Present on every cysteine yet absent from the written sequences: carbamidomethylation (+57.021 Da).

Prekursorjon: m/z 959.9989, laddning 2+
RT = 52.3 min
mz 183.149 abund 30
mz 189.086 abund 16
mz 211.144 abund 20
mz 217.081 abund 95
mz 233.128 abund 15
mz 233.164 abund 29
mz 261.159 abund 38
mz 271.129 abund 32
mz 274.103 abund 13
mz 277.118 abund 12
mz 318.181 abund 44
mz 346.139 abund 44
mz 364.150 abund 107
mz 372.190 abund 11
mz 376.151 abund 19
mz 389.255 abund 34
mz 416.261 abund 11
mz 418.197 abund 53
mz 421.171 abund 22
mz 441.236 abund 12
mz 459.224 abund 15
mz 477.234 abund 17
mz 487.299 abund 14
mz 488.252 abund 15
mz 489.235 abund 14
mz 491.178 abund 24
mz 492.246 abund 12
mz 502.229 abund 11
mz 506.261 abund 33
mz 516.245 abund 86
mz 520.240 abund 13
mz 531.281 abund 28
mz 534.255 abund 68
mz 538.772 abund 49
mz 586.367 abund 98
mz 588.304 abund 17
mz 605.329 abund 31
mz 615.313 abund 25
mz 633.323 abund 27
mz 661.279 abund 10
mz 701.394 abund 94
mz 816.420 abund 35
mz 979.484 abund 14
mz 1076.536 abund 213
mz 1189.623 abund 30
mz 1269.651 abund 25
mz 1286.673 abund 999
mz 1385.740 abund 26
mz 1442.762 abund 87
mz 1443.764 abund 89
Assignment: SEFLGVPLPYDDVAQLR (99%)
Modified residues: none; Chemical formula: C88H135N21O27; Mass error: -0.2 ppm; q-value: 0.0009; From protein: NADH-ubiquinone oxidoreductase 78 kDa subunit, mitochondrial (CTHT_0005960, G0RYA1); Protein positions: 637-653; Taxon: Chaetomium thermophilum; Measured neutral mass: 1917.983 Da; Specificity: one end was not made by the enzyme; Order not shown by the fragments: S1-E2, Q15-R17
Fragment ions:
m/z 183.149: int(PL-28)
m/z 189.086: a2
m/z 211.144: int(PL)
m/z 217.081: b2
m/z 233.164: int(FL-28)
m/z 261.159: int(FL)
m/z 277.118: int(EF)
m/z 318.181: int(FLG)
m/z 346.139: b3-18
m/z 364.150: b3
m/z 376.151: int(PYD)
m/z 416.261: y3
m/z 459.224: b4-18
m/z 477.234: b4
m/z 487.299: y4
m/z 489.235: int(LPYD)
m/z 491.178: int(PYDD)
m/z 506.261: a5
m/z 516.245: b5-18
m/z 534.255: b5
m/z 538.772: y9^2
m/z 586.367: y5
m/z 605.329: a6
m/z 615.313: b6-18
m/z 633.323: b6
m/z 661.279: int(PYDDVA)
m/z 701.394: y6
m/z 816.420: y7
m/z 979.484: y8
m/z 1076.536: y9
m/z 1189.623: y10
m/z 1269.651: y11-17
m/z 1286.673: y11
m/z 1385.740: y12
m/z 1442.762: y13
m/z 1443.764: y13+i

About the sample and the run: Organism(s): Thermochaetoides thermophila. The sample: material: purified mitochondrial complex I. Proteins were cut into peptides with trypsin. Spectra from Orbitrap Fusion Lumos, fragmentation method HCD.